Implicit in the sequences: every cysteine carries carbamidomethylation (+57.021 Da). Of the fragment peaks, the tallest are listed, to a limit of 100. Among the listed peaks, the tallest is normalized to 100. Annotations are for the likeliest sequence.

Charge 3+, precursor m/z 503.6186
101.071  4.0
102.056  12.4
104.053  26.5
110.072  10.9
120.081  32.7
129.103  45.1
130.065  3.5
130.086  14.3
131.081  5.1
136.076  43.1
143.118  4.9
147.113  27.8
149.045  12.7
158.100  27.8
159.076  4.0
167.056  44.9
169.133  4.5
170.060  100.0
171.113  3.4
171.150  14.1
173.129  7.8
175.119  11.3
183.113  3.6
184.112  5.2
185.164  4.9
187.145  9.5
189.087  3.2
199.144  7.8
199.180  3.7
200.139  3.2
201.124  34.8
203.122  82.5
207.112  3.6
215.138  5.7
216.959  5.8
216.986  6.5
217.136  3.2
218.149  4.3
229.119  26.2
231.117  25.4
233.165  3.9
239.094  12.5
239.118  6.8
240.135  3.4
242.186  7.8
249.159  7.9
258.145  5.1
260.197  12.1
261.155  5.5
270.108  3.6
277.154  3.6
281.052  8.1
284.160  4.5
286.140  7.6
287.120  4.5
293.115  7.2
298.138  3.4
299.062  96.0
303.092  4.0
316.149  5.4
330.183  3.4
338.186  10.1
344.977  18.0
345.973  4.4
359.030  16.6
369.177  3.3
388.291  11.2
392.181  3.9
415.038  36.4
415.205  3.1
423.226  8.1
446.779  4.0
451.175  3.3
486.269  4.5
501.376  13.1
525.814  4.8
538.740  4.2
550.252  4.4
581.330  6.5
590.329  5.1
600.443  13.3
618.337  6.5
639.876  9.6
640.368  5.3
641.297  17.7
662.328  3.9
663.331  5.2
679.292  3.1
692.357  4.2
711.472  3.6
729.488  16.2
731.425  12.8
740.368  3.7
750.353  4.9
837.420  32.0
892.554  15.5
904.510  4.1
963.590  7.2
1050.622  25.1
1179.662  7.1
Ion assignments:
mz,ion
147.113,y1+
260.197,y2+
388.291,y3+
501.376,y4+
600.443,y5+
729.488,y6+
892.554,y7+
446.779,y7++
963.590,y8+
1050.622,y9+
525.814,y9++
1179.662,y10+
590.329,y10++
639.876,y11++
231.117,b2+
330.183,b3+
129.103,y1-H2O+
130.086,y1-NH3+
242.186,y2-H2O+
711.472,y6-H2O+
581.330,y10-H2O++
203.122,a2+
298.138,internal VES-H2O
316.149,internal VES
392.181,internal YEV
102.056,imm. E
104.053,imm. M
136.076,imm. Y
Sequences that fit:
  MVVESAYEVIKLK, very high
Formula: C69H117N15O20S; Monoisotopic mass: 1507.8320 Da; Precursor mass error: +1.3 ppm; Matched intensity: 36%; Cleavages seen: 11 of 12; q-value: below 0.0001; Taxon: Homo sapiens; Measured neutral mass: 1507.834 Da

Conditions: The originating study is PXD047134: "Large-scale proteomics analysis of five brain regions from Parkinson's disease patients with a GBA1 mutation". The sample is from Homo sapiens. Experimental condition: material: brain tissue; clinical group: idiopathic Parkinson's disease. The proteins underwent trypsin digestion. The instrument was Q Exactive HF, and the fragmentation method was HCD.